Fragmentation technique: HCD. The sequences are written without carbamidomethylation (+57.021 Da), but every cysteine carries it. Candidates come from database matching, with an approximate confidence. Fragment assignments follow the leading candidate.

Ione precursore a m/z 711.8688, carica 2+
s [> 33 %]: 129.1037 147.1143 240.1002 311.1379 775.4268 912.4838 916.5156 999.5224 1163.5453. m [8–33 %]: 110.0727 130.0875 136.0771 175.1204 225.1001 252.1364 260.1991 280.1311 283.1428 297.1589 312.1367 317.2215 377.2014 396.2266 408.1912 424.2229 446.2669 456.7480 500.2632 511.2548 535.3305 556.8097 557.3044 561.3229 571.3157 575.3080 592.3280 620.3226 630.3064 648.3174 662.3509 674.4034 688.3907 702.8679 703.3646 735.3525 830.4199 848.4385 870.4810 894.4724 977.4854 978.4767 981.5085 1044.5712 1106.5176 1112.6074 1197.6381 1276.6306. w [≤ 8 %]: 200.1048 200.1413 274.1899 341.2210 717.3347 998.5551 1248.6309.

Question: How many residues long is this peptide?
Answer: Residue count: 13.

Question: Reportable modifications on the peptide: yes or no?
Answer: Yes. To be listed: cyclisation to pyroglutamate on the N-terminus.

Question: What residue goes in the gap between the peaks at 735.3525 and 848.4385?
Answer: Subtraction gives 113.0860, which matches the residue mass of leucine or isoleucine (L/I) (113.0841).

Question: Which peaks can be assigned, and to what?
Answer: y1 +K = 147.11, y2 +L = 260.20, y3 +G = 317.22, y4 +E = 446.27, y5 +E = 575.31, y6 +I = 688.39, y7 +S = 775.43, y8 +H = 912.48, y8^2+ = 456.75, y9 +S = 999.52, y9^2+ = 500.26, y10 +L = 1112.61, y10^2+ = 556.81, y11^2+ +A = 592.33, b2 +(-17.03)-QQ = 240.10, b3 +A = 311.14, b4 +L = 424.22, b5 +S = 511.25, b6 +H = 648.32, b7 +S = 735.35, b8 +I = 848.44, b9 +E = 977.49, b10 +E = 1106.52, b11 +G = 1163.55, b12 +L = 1276.63, y1-H2O = 129.10, y1-NH3 = 130.09, y5-H2O = 557.30, y8-H2O = 894.47, y9-H2O = 981.51, b6-H2O = 630.31, b7-H2O = 717.33, b8-H2O = 830.42, a3 = 283.14, a4 = 396.23, a6 = 620.32, a12 = 1248.63, precursor-H2O^2+ = 702.87, precursor-NH3^2+ = 703.36, internal QA = 200.10, internal SH = 225.10, immonium H = 110.07

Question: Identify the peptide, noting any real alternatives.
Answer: (-17.03)-QQALSHSIEEGLK
Confidence: confident, 99%

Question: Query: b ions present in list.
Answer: b2, b3, b4, b5, b6, b7, b8, b9, b10, b11 and b12.